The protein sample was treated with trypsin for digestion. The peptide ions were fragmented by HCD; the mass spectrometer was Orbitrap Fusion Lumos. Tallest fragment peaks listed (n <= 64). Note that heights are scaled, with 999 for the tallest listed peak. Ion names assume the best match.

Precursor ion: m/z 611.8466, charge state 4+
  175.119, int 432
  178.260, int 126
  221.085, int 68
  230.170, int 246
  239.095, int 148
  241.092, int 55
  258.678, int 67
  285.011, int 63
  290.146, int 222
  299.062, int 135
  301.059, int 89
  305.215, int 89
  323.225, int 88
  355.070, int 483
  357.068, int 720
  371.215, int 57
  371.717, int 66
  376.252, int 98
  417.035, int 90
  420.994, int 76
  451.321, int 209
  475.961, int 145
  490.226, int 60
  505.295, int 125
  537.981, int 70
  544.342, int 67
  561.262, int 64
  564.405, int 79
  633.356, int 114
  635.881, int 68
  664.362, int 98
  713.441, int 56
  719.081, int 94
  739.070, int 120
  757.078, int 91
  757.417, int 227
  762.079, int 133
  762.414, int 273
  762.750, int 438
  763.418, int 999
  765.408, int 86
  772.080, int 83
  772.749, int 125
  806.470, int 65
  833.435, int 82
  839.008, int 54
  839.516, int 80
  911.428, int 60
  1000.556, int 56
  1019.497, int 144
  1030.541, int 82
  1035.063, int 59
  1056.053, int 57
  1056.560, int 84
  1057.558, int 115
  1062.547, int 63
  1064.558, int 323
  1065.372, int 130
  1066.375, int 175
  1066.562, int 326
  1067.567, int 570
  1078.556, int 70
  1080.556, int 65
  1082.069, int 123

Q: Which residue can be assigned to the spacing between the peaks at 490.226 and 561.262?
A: A gap of 71.036 fits alanine (A), residue mass 71.037.

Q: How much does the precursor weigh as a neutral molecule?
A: By the relation M = (m/z − 1.00728) × 4, M is 2443.357 Da.

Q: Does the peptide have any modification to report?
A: Yes, this peptide has a TMTpro tag on the N-terminus, a TMTpro tag on K8 and a TMTpro tag on K9.

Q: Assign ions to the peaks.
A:
- 175.12: y1 +R
- 290.15: y2 +D
- 490.23: y4 +AE
- 561.26: y5 +A
- 713.44: y7 2+ +K[+304.2071]K[+304.2071]
- 475.96: y7 3+
- 806.47: y9 2+ +AD
- 537.98: y9 3+
- 1035.06: y13 2+
- 376.25: b1 +[+304.2071]-A
- 505.30: b2 +E
- 633.36: b3 +Q
- 833.44: b5 +AE
- 1019.50: b7 +AD
- 719.08: b12 3+
- 757.42: b13 3+ +D
- 305.22: cleaved tag

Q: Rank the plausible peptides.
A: [+304.2071]-AEQAEADK[+304.2071]K[+304.2071]AAEDR
Conf.: 99%
Runners-up: none

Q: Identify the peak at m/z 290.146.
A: m/z 290.146 is labelled y2, which refers to the last 2 residues (DR), charge 1+.